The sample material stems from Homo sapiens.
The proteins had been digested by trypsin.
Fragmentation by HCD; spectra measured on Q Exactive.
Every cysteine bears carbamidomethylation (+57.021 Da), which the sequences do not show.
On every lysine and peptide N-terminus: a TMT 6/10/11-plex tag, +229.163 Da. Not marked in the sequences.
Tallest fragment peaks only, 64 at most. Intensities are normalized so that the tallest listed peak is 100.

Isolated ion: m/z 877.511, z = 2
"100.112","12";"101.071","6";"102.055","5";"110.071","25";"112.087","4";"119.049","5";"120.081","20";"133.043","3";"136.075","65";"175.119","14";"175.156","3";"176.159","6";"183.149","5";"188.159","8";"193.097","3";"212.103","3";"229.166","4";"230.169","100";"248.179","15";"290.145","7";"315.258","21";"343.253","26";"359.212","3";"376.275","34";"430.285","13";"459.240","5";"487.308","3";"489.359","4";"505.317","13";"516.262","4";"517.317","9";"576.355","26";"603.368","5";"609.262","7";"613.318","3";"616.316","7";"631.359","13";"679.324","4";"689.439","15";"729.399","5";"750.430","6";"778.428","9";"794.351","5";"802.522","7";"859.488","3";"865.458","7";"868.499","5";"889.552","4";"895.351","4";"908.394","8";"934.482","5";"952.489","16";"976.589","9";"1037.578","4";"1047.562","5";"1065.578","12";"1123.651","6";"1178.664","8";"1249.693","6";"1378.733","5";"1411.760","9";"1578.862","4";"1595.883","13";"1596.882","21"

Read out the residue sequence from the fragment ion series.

Precursor at m/z 877.511 and 2+, hence neutral mass 1753.007 Da.

Stepping through the y ions from the C-terminus, beginning from water plus a proton (19.018):
y1 376.275: +357.257 = K(+229.16)
y2 505.317: +129.042 = E
y3 576.355: +71.038 = A
y4 689.439: +113.084 = L/I
y5 802.522: +113.083 = L/I
y6 889.552: +87.030 = S
y7 976.589: +87.037 = S
y8 1123.651: +147.062 = F
y 1411.760: +288.109 = a mass that would fit C(+57.02) + Q
Step from the final y ion to the whole peptide (MH+): 342.25 = L/I with the terminal +229.16

b series, N-terminal residue first, counted from a proton (1.007):
b1 343.253: +342.246 = L/I with the terminal +229.16
b2 430.285: +87.032 = S
b3 517.317: +87.032 = S
b4 631.359: +114.042 = N
b5 778.428: +147.069 = F
b6 865.458: +87.030 = S
b7 952.489: +87.031 = S
b8 1065.578: +113.089 = L/I
b9 1178.664: +113.086 = L/I
b10 1249.693: +71.029 = A
b11 1378.733: +129.040 = E
From the last b ion to the whole peptide (MH+ - H2O): 357.27 = K(+229.16)

The match is the peptide ISSNFSSIIAEK. Its calculated mass is 1753.003 Da. Caveat: nothing in these steps tells L from I.

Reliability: 99%
Matched peaks: cleaved tag (230.169), y1 (376.275), b1 (343.253), y3 (576.355), a1 (315.258), immonium F (120.081), b7 (952.489), y4 (689.439), y2 (505.317), b2 (430.285), b4 (631.359), b8 (1065.578), b3 (517.317), y11 (1411.760), b5 (778.428), y7 (976.589), b9 (1178.664), b6 (865.458), y5 (802.522), a5 (750.430), y8 (1123.651), b10 (1249.693), immonium E (102.055), b7-H2O (934.482), a4 (603.368), b8-H2O (1047.562), precursor-H2O(2+) (868.499), b11 (1378.733), y6 (889.552), a8 (1037.578), y2-H2O (487.308)